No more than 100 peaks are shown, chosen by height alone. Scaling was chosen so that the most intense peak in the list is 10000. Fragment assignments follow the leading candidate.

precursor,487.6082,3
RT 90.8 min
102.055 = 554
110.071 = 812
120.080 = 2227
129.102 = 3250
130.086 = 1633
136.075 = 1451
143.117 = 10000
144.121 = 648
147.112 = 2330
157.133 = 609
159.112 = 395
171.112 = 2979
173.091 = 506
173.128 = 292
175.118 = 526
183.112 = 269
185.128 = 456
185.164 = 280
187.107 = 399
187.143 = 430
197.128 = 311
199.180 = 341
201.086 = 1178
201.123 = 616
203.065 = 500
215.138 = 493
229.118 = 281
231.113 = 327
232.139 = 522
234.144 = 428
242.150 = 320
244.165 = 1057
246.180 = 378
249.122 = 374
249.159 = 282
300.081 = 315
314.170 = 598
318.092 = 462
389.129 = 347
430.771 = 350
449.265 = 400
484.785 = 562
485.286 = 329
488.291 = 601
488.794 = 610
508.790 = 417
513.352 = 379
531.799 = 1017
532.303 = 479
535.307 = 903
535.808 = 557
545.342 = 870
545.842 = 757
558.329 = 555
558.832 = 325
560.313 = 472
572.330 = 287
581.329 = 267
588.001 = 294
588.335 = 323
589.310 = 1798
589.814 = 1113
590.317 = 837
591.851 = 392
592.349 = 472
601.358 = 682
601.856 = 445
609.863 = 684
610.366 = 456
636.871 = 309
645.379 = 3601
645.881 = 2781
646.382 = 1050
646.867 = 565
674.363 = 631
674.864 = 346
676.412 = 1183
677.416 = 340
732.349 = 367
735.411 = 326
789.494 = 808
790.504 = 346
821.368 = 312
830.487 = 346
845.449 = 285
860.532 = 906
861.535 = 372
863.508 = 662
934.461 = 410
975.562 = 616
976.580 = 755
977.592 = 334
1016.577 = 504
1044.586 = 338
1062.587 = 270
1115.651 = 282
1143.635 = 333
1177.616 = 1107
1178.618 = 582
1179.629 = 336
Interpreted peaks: y1 147.112, y2 244.165, y4 513.352, y5 676.412, y6 789.494, y7 860.532, y7^2 430.771, y8 975.562, y9 1062.587, y9^2 531.799, y10 1177.616, y10^2 589.310, y12^2 674.363, b2 171.112, y1-H2O 129.102, y1-NH3 130.086, y9-H2O 1044.586, a2 143.117, internal-AL-CO 157.133, internal-AL 185.128, internal-ID-CO 201.123, internal-DS 203.065, internal-ID 229.118, internal-DSN(deam)-H2O 300.081, internal-DSN(deam) 318.092, internal-DSN(deam)A 389.129, imm. Y 136.075, a2 isotope 144.121, y9^2 isotope 532.303, y10^2 isotope 589.814, y10^2 2nd isotope 590.317, y12^2 isotope 674.864, y5 isotope 677.416, y6 isotope 790.504, y7 isotope 861.535, y10 isotope 1178.618, y10 2nd isotope 1179.629
Rank 1: IGIDSN(deam)ALYRLPK (prob. 99%)
Mods: deamidation on N6 | Elemental formula: C66H109N17O20 | Monoisotopic mass: 1459.8035 Da | Share of listed intensity explained: 53% | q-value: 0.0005 | Observed mass: 1459.803 Da | Residues whose order the peaks leave open: R10-L11

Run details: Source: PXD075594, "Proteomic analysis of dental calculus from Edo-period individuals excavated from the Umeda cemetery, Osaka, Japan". Experimental condition: organism: Homo sapiens; material: dental calculus (archaeological). enzyme=trypsin. Mass spectrometer: Q Exactive Plus. Fragmentation method: HCD.